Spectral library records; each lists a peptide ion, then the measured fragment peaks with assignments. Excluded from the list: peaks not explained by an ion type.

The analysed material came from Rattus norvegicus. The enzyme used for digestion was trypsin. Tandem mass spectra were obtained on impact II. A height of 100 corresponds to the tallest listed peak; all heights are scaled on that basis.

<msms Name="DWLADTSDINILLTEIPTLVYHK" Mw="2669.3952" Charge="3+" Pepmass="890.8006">
<peaks>
  <pt mz="199.106" ab="5" label="PT internal"/>
  <pt mz="200.137" ab="5" label="IN-CO internal"/>
  <pt mz="215.137" ab="3" label="LT internal"/>
  <pt mz="228.134" ab="3" label="IN internal"/>
  <pt mz="231.098" ab="6" label="TE internal"/>
  <pt mz="274.117" ab="57" label="a2"/>
  <pt mz="284.104" ab="13" label="b2-H2O"/>
  <pt mz="284.166" ab="9" label="y2"/>
  <pt mz="300.157" ab="8" label="LAD internal"/>
  <pt mz="301.131" ab="6" label="YH internal"/>
  <pt mz="302.112" ab="100" label="b2"/>
  <pt mz="411.256" ab="7" label="PTLV internal"/>
  <pt mz="415.200" ab="30" label="b3"/>
  <pt mz="419.138" ab="10" label="DTSD internal"/>
  <pt mz="430.195" ab="4" label="SDIN internal"/>
  <pt mz="447.233" ab="17" label="y3"/>
  <pt mz="457.262" ab="5" label="LLTE internal"/>
  <pt mz="486.234" ab="10" label="b4"/>
  <pt mz="529.283" ab="5" label="y4-NH3"/>
  <pt mz="546.304" ab="10" label="y4"/>
  <pt mz="574.324" ab="4" label="PTLVY internal"/>
  <pt mz="659.391" ab="4" label="y5"/>
  <pt mz="702.303" ab="6" label="b6"/>
  <pt mz="711.382" ab="3" label="PTLVYH internal"/>
  <pt mz="742.423" ab="3" label="y6-H2O"/>
  <pt mz="857.481" ab="51" label="y7"/>
  <pt mz="904.359" ab="3" label="b8"/>
  <pt mz="970.571" ab="12" label="y8"/>
  <pt mz="1099.608" ab="13" label="y9"/>
  <pt mz="1200.660" ab="21" label="y10"/>
  <pt mz="1244.584" ab="3" label="b11"/>
  <pt mz="1295.727" ab="4" label="y11-H2O"/>
  <pt mz="1313.741" ab="7" label="y11"/>
  <pt mz="1426.818" ab="9" label="y12"/>
  <pt mz="1653.939" ab="4" label="y14"/>
</peaks>
</msms>
Match probability: 99%